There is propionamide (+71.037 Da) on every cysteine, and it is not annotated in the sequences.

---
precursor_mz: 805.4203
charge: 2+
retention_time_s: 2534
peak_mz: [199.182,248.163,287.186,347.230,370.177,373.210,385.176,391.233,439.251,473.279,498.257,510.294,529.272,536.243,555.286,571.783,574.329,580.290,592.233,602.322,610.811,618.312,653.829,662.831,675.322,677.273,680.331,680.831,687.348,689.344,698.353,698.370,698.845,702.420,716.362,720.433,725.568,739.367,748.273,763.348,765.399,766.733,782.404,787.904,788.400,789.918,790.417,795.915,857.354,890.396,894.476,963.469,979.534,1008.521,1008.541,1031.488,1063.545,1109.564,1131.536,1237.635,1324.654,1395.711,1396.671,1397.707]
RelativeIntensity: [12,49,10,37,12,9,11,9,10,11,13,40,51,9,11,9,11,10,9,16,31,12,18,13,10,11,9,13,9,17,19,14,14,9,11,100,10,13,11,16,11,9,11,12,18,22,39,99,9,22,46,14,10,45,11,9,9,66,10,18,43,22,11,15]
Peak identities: y_2 +TK at 248.163 | y_3 +V at 347.230 | y_4 +Y at 510.294 | y_6 +PL at 720.433 | y_7 +C at 894.476 | y_8 +N at 1008.521 | y_9 +T at 1109.564 | y_9^2 at 555.286 | y_10 +Q at 1237.635 | y_11 +S at 1324.654 | y_11^2 at 662.831 | y_12 +A at 1395.711 | y_12^2 at 698.353 | b_4 at 373.210 | b_6 +QT at 602.322 | b_7 +N at 716.362 | b_8 +C at 890.396 | y_6-18 at 702.420 | y_10-17^2 at 610.811 | y_11-18^2 at 653.829 | y_12-18^2 at 689.344 | int(PLYV) at 473.279 | int(PLYVT) at 574.329
Call: TIASQTNCPLYVTK
Posterior probability: 0.99
Other contenders: -
Mods: only the fixed ones
Molecular formula: C70H116N18O23S
Monoisotopic mass: 1608.8181 Da
Precursor mass error: +4.9 ppm
Backbone bonds with an ion: 10 of 13
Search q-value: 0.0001
Taxon: Homo sapiens
Order taken from the database: T1-I2, P9-L10, T13-K14

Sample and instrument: The specimen is from Homo sapiens. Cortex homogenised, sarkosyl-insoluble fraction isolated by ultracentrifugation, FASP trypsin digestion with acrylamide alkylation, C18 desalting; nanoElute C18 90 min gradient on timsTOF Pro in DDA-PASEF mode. Recorded for this sample: material: cerebral cortex; clinical group: Alzheimer disease; extract: sarkosyl-insoluble fraction. Proteolysis: trypsin. The measurements were made on timsTOF Pro.